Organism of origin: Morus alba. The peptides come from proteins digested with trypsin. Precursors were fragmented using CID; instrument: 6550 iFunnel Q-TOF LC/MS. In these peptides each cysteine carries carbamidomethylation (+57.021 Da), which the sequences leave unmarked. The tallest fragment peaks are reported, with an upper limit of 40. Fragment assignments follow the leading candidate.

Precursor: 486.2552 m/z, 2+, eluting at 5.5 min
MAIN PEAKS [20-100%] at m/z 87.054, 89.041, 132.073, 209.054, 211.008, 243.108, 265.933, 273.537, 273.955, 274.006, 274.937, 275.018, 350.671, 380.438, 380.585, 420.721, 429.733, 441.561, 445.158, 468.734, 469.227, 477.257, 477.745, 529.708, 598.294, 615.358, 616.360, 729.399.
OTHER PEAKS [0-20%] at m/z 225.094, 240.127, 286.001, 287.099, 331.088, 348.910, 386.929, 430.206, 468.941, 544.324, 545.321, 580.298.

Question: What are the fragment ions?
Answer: y5 544.324; y6 615.358; y7 729.399; b2 243.108; b6 598.294; y8-NH3(2+) 420.721; precursor-NH3(2+) 477.745

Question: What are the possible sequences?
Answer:
1. NQNAAVQAR [98%]

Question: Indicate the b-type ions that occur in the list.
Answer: b2 and b6.

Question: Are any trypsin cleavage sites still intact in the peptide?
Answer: There are none.

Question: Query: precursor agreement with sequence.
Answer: Calculation gives m/z 486.2545, hence an error of +1.4 ppm.

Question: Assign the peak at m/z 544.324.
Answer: m/z 544.324 represents y5, namely the last 5 residues (AVQAR), charge 1+.